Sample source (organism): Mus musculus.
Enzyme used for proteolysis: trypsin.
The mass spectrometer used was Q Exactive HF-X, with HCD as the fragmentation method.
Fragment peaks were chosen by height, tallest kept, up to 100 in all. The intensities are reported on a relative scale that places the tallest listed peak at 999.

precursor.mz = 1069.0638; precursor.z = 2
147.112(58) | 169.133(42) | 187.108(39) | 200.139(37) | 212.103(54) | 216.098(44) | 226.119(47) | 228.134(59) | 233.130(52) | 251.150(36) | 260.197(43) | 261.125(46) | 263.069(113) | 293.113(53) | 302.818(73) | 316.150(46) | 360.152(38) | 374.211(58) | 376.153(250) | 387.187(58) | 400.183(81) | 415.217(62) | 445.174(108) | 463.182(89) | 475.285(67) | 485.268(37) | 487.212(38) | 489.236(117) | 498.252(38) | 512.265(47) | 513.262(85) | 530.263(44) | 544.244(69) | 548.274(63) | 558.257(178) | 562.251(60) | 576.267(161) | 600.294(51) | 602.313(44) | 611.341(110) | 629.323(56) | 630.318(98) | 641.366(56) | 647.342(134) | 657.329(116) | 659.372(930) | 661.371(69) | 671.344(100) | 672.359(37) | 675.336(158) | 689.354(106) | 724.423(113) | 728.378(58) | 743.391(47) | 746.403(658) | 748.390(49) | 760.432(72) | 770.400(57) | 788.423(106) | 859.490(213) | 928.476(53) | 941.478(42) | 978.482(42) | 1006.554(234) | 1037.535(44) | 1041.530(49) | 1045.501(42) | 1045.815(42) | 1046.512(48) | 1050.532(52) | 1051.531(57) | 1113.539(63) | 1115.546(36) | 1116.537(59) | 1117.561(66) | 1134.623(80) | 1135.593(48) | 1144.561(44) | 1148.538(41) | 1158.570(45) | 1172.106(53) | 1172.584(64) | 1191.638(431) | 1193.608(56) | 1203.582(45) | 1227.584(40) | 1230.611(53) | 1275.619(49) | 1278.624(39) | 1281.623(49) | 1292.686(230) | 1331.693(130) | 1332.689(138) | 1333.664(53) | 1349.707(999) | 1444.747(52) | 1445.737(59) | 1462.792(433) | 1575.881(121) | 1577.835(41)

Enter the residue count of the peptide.
20 residues in total.

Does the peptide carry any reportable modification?
Yes, the peptide bears oxidation on M5.

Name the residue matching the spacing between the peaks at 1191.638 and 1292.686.
The gap amounts to 101.048; the matching residue is threonine (T) at residue mass 101.048.

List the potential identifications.
VSLDM[Oxidation]LLGTGQFLSPSSQIK, 0.99

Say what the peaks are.
y1 = 147.112; b2 = 187.108; int(SQ) = 216.098; y2 = 260.197; int(M[Oxidation]L) = 261.125; int(DM[Oxidation]) = 263.069; int(SLD) = 316.150; int(M[Oxidation]LL) = 374.211; int(LDM[Oxidation]) = 376.153; int(PSSQ) = 400.183; b4 = 415.217; y4 = 475.285; int(LDM[Oxidation]L) = 489.236; b5-CH4SO = 498.252; b5-H2O = 544.244; b5 = 562.251; b6-CH4SO = 611.341; y6-H2O = 641.366; a6 = 647.342; b6-H2O = 657.329; y6 = 659.372; b6 = 675.336; b7-CH4SO = 724.423; y7 = 746.403; a7 = 760.432; b7 = 788.423; y8 = 859.490; b9-H2O = 928.476; y9 = 1006.554; y10 = 1134.623; y11 = 1191.638; b12 = 1278.624; y12 = 1292.686; y13-H2O = 1331.693; y13-NH3 = 1332.689; y13 = 1349.707; y14 = 1462.792; y15 = 1575.881

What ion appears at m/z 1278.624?
The peak at m/z 1278.624 belongs to b12, i.e. the first 12 residues (VSLDMLLGTGQF), charge 1+.

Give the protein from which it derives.
BC005685 protein (BC005685, Q99J11), residues 179 to 198.

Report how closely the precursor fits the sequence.
theoretical_mz=1069.0641; error=-0.3 ppm.